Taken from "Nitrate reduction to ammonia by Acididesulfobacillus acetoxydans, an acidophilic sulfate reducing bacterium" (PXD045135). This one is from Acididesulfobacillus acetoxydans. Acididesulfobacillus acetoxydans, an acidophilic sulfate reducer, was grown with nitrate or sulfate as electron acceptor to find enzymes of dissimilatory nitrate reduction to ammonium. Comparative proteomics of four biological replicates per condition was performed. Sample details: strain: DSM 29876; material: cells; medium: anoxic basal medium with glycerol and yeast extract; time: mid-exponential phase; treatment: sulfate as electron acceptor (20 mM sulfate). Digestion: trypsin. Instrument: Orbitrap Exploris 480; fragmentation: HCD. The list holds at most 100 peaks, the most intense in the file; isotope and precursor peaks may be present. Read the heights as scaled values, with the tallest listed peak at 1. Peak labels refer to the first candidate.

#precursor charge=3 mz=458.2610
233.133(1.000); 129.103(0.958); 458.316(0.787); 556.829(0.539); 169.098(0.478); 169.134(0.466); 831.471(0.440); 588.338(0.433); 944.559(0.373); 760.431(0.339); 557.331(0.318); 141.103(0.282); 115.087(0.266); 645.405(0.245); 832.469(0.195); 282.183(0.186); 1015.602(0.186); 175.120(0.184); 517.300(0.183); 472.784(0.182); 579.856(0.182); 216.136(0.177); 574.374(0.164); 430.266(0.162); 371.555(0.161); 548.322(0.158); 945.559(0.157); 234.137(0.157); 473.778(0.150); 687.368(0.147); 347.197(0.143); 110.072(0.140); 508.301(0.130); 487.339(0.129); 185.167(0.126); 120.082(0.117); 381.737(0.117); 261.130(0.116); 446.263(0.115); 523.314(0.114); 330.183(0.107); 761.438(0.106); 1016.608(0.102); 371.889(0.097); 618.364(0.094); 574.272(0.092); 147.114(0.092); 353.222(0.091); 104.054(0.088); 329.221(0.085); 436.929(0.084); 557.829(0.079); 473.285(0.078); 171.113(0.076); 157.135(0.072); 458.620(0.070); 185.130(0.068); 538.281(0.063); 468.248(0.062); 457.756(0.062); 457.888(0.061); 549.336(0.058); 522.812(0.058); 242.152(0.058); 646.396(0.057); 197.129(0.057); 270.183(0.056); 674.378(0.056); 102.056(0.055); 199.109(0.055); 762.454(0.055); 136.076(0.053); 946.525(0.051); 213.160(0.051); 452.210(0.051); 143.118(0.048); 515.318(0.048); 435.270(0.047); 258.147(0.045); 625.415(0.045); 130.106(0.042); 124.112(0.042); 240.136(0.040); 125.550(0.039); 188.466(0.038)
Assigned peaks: y1 = 175.120 | y4 = 487.339 | y5 = 574.374 | y6 = 645.405 | y7 = 760.431 | y8 = 831.471 | y9 = 944.559 | y9(2+) = 472.784 | y10 = 1015.602 | y10(2+) = 508.301 | y11(2+) = 556.829 | y11(3+) = 371.555 | b2 = 261.130 | y11-NH3(2+) = 548.322 | b2-CH4SO = 197.129 | a2 = 233.133 | a3 = 330.183 | precursor-CH4SO(3+) = 436.929 | int. LPA = 282.183 | int. PALA = 353.222 | int. PALAD = 468.248 | immonium M = 104.054 | a2 13C = 234.137 | y11(3+) 13C = 371.889 | y9(2+) 13C = 473.285 | y11(2+) 13C = 557.331 | y11(2+) 13C2 = 557.829 | y7 13C = 761.438 | y8 13C = 832.469 | y9 13C = 945.559 | y10 13C = 1016.608
Candidates, best first: {"M(ox)LPALADASALKR": 0.99}
Mods: oxidation on M1 | Error: +4.9 ppm | Intensity explained: 46% | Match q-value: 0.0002 | Protein match: 3-isopropylmalate dehydrogenase (leuB, A0A8S0W8A3) | Protein's organism: Acididesulfobacillus acetoxydans | Order not fixed by the main ion series: M1-L2, A10-K12